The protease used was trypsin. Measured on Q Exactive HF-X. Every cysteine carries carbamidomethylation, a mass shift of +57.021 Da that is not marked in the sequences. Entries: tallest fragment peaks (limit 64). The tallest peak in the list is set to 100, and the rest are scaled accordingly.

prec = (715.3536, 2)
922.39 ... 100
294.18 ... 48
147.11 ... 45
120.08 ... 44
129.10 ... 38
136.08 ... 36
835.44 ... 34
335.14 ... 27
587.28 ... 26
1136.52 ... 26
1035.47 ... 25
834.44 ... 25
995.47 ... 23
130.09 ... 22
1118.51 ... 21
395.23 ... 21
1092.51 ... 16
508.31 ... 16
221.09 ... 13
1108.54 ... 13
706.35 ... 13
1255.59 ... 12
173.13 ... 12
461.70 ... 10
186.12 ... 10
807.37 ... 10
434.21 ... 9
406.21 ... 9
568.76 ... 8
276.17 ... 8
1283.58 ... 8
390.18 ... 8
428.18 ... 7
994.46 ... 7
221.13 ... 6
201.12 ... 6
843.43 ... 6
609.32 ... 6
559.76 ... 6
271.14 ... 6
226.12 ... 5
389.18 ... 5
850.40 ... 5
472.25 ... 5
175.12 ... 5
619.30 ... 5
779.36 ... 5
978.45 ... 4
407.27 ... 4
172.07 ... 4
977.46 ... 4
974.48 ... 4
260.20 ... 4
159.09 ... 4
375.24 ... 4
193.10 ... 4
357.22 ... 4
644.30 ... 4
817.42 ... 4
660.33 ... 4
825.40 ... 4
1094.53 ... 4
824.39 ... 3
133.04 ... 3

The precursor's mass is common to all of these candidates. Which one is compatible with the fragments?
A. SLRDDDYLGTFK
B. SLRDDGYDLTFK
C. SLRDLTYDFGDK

B. The b and y ion matches total 13 for A, 17 for B and 5 for C.

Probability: 0.99
Fragment annotation: 147.11 [y1]; 294.18 [y2]; 395.23 [y3]; 508.31 [y4]; 843.43 [y7]; 201.12 [b2]; 357.22 [b3]; 472.25 [b4]; 587.28 [b5]; 644.30 [b6]; 807.37 [b7]; 922.39 [b8]; 461.70 [b8^2]; 1035.47 [b9]; 1136.52 [b10]; 568.76 [b10^2]; 1283.58 [b11]; 129.10 [y1-H2O]; 130.09 [y1-NH3]; 276.17 [y2-H2O]; 1118.51 [b10-H2O]; 559.76 [b10-H2O^2]; 173.13 [a2]; 1108.54 [a10]; 1255.59 [a11]; 706.35 [precursor-H2O^2]; 193.10 [internal-GY-CO]; 221.09 [internal-GY]; 120.08 [immonium F]; 136.08 [immonium Y]